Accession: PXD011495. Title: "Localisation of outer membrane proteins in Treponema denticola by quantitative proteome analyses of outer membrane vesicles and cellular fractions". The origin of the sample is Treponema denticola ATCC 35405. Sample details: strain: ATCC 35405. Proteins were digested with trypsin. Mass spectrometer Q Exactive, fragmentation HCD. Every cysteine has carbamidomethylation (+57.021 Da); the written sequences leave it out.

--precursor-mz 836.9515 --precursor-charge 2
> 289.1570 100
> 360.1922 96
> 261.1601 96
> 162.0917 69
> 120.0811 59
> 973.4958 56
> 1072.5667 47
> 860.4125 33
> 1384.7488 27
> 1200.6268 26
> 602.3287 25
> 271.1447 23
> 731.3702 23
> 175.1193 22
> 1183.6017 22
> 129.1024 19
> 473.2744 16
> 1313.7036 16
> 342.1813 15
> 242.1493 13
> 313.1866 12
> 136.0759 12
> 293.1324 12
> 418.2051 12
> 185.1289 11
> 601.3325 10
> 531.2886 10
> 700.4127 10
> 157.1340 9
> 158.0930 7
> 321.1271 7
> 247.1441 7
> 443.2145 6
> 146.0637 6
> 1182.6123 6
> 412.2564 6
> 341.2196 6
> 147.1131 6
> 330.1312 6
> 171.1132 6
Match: (ac)-FVALQVIEEAIEGGR (leaning, 75%)
Observed mass: 1671.888 Da
Assignments: F immonium 120.0811, internal AL-CO 157.1340, y1-NH3 158.0930, a1 162.0917, internal VA 171.1132, y1 175.1193, internal AL 185.1289, internal LQ 242.1493, a2 261.1601, b2-H2O 271.1447, b2 289.1570, internal ALQ 313.1866, internal EEA 330.1312, internal LQV 341.2196, b3-H2O 342.1813, b3 360.1922, internal VALQ 412.2564, y4 418.2051, internal IEEA 443.2145, b4 473.2744, y5 531.2886, b5 601.3325, y6 602.3287, b6 700.4127, y7 731.3702, y8 860.4125, y9 973.4958, y10 1072.5667, y11-H2O 1182.6123, y11-NH3 1183.6017, y11 1200.6268, y12 1313.7036, b12 1384.7488